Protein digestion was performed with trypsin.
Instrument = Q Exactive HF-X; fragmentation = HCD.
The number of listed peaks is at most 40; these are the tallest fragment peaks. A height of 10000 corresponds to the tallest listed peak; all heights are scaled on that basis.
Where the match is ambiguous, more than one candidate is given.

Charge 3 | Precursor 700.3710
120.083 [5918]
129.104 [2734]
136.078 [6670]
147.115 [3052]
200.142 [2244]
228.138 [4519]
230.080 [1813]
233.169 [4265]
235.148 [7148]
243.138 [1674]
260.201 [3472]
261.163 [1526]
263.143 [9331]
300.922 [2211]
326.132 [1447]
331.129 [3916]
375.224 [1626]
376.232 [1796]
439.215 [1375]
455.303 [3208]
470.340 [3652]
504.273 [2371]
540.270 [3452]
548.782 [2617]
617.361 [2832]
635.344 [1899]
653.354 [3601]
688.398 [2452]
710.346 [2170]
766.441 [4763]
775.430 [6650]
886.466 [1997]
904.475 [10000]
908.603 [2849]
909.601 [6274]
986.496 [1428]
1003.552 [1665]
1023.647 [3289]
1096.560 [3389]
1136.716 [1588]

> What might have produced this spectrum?
MGHITLLTNDVESALEDLK
Reliability: firm, 99%

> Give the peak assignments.
y1-H2O+ 129.104, y1+ 147.115, int ND 230.080, int LE 243.138, y2+ 260.201, b3+ 326.132, int TND 331.129, y3+ 375.224, b4+ 439.215, y4+ 504.273, b5+ 540.270, b10++ 548.782, y5+ 617.361, b6-H2O+ 635.344, b6+ 653.354, y6+ 688.398, b7+ 766.441, y7+ 775.430, y8-H2O+ 886.466, y8+ 904.475, y9+ 1003.552, b10+ 1096.560